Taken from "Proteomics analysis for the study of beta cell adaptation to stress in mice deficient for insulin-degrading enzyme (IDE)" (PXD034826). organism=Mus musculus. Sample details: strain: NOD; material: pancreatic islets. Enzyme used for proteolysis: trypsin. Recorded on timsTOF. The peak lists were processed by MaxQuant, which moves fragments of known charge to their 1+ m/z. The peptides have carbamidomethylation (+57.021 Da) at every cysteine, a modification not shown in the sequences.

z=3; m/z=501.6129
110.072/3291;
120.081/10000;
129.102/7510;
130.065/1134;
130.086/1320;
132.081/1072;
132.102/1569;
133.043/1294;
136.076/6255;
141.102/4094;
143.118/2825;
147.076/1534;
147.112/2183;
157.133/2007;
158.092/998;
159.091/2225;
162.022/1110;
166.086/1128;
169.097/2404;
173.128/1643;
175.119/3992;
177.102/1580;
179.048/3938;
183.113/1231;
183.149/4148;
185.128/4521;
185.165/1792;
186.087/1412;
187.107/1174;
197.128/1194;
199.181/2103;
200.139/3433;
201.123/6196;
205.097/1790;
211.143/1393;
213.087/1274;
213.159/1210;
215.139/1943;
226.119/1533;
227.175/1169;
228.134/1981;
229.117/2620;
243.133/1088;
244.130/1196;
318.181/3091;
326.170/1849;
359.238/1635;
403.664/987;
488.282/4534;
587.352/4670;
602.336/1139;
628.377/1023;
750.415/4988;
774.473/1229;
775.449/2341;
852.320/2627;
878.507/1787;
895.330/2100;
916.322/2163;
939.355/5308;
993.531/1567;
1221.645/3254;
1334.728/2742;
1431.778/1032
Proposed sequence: APLDLDKYVEIAR
Est. probability: 99%
Precursor mass error: +1.9 ppm; Explained intensity: 29%; Cleavages seen: 10 of 12; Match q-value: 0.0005; Taxon: Mus musculus
Peaks accounted for: Y immonium 136.076; a2 141.102; y1-NH3 158.092; b2 169.097; y1 175.119; internal PLD 326.170; y3 359.238; y4 488.282; y5 587.352; y6 750.415; y7 878.507; y8 993.531; y10 1221.645; y11 1334.728; y12 1431.778